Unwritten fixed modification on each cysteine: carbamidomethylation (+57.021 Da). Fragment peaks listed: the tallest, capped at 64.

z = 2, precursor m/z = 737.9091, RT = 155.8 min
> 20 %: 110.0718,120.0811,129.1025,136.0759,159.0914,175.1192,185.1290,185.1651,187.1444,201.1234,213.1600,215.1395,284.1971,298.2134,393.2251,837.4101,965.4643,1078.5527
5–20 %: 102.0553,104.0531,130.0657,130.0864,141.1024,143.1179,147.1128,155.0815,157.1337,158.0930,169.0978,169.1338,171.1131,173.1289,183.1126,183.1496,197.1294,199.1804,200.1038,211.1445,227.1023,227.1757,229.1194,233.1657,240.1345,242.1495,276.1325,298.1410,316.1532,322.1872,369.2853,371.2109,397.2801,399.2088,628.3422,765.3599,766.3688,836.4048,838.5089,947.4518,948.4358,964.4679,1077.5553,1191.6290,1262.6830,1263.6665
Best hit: VLALIQAWADAFR via the M+1 peak
Posterior probability: 0.80
Next best: VLALIQ[Deamidated]AWADAFR (0.10)
The extra dalton could be deamidation or an isotope peak.
Protein match: Target of myb1 like 2 membrane trafficking protein (TOM1L2, A0ABI8AER0)
Position in protein: 117-129
Observed mass: 1473.804 Da (M+1 peak)
Peaks accounted for, assuming the first:
| m/z | ion |
|---|---|
| 175.1192 | y1 |
| 322.1872 | y2 |
| 393.2251 | y3 |
| 836.4048 | y7 |
| 964.4679 | y8 |
| 1077.5553 | y9 |
| 213.1600 | b2 |
| 284.1971 | b3 |
| 397.2801 | b4 |
| 158.0930 | y1-NH3 |
| 185.1651 | a2 |
| 369.2853 | a4 |
| 298.2134 | internal LAL |
| 120.0811 | immonium F |
| 159.0914 | immonium W |
| 837.4101 | y7 isotope |
| 965.4643 | y8 isotope |
| 1078.5527 | y9 isotope |

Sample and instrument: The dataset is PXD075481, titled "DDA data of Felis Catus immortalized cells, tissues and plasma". The sample was taken from Felis catus. Sample details: material: brain tissue; health: healthy. The protease used was trypsin. The instrument in this experiment was Q Exactive HF; ions were fragmented by HCD.